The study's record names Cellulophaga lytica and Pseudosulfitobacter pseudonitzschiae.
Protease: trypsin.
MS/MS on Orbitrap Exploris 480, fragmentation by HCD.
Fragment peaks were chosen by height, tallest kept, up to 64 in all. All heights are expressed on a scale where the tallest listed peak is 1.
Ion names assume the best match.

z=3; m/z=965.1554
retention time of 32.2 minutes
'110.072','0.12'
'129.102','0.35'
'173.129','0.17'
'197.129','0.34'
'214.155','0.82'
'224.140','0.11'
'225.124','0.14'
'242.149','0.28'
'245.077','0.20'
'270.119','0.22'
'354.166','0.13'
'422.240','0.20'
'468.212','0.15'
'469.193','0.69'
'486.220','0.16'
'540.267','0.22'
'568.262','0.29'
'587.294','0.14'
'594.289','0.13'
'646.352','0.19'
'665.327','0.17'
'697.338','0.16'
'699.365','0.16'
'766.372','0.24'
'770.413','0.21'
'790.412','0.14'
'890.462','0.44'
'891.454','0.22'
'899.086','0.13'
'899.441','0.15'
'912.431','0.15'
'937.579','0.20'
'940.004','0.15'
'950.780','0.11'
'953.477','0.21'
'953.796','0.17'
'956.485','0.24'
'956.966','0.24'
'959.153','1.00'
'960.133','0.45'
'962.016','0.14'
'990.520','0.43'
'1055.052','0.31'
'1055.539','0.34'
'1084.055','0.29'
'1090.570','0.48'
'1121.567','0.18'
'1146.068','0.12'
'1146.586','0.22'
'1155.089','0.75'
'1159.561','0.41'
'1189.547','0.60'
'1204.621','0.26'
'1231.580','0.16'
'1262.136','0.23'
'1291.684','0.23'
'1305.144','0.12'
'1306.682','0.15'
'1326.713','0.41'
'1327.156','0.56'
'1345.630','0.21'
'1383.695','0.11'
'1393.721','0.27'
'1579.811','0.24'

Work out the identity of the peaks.
- 422.240: y3
- 594.289: y5
- 665.327: y6
- 766.372: y7
- 1121.567: y10
- 1306.682: y12
- 1393.721: y13
- 1579.811: y15
- 790.412: y15++
- 890.462: y17++
- 940.004: y18++
- 990.520: y19++
- 1055.052: y20++
- 1090.570: y21++
- 1155.089: y22++
- 1204.621: y23++
- 1262.136: y24++
- 242.149: b2
- 486.220: b4
- 129.102: y1-H2O
- 1146.068: y22-H2O++
- 1146.586: y22-NH3++
- 224.140: b2-H2O
- 225.124: b2-NH3
- 354.166: b3-NH3
- 468.212: b4-H2O
- 469.193: b4-NH3
- 568.262: b5-NH3
- 1055.539: b20-H2O++
- 214.155: a2
- 959.153: p-H2O+++
- 245.077: internal ED

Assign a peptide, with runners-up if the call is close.
QIEDVEAETVSISVSGKNQLTAGDFQK
Est. probability: 0.99